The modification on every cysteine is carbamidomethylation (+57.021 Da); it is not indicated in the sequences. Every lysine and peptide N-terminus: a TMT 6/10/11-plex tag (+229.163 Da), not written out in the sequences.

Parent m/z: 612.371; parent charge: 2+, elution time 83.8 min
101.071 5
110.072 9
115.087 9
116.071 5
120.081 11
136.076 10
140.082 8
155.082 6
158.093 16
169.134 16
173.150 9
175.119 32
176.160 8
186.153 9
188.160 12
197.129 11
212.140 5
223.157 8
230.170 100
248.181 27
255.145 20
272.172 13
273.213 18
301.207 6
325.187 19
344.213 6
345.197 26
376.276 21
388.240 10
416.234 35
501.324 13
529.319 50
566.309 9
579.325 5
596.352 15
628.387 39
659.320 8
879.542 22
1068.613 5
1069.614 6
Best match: DALVPVQPR - 0.99
Calculated mass: 1222.7237 Da
Intensity explained: 68%
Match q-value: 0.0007
Fragment ions: 175.119 = y1, 272.172 = y2, 596.352 = y5, 879.542 = y8, 345.197 = b1, 416.234 = b2, 529.319 = b3, 628.387 = b4, 158.093 = y1-NH3, 255.145 = y2-NH3, 579.325 = y5-NH3, 388.240 = a2, 501.324 = a3, 169.134 = int VP-CO, 197.129 = int VP, 325.187 = int PVQ, 101.071 = imm Q, 230.170 = tag ion

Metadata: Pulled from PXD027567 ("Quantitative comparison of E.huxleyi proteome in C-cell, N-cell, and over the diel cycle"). Taxon: Emiliania huxleyi. Digestion protease: trypsin. Recorded with HCD fragmentation (instrument: Q Exactive HF).